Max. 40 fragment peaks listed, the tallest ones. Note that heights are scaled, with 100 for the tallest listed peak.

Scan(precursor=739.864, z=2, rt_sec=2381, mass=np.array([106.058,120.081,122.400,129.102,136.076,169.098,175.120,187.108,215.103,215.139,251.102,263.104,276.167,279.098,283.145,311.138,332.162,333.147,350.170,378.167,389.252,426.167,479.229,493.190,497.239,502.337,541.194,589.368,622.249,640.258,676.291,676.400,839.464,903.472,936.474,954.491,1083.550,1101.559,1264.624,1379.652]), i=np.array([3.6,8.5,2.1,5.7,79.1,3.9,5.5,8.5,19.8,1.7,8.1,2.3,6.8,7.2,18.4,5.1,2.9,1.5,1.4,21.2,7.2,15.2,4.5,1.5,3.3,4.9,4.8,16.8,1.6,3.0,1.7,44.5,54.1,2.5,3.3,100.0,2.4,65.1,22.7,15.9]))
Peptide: VDYFDYSSLLTR, 0.99
PTMs: none; Elemental formula: C68H99N15O22; Intensity explained: 94%; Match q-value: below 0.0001; Organism: Methanococcus maripaludis; Neutral mass: 1477.713 Da; Stretches of unproven order: none
Explained peaks:
120.081  immonium F
136.076  immonium Y
175.120  y1
187.108  a2
215.103  b2
215.139  internal LT
251.102  internal YS
263.104  internal FD
276.167  y2
279.098  internal DY
283.145  internal YF-CO
311.138  internal YF
350.170  a3
378.167  b3
389.252  y3
426.167  internal DYF
502.337  y4
541.194  internal DYFD
589.368  y5
622.249  b5-H2O
640.258  b5
676.400  y6
839.464  y7
936.474  y8-H2O
954.491  y8
1083.550  y9-H2O
1101.559  y9
1264.624  y10
1379.652  y11

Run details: The study covers Nitratidesulfovibrio vulgaris str. Hildenborough and Methanococcus maripaludis S2. Sample details: treatment: monoculture; material: whole cells; medium: CCMA medium, anaerobic, 37 °C; time: stationary phase. The digest was prepared with trypsin. Fragmentation was carried out by HCD, with Orbitrap Exploris 480 as the instrument.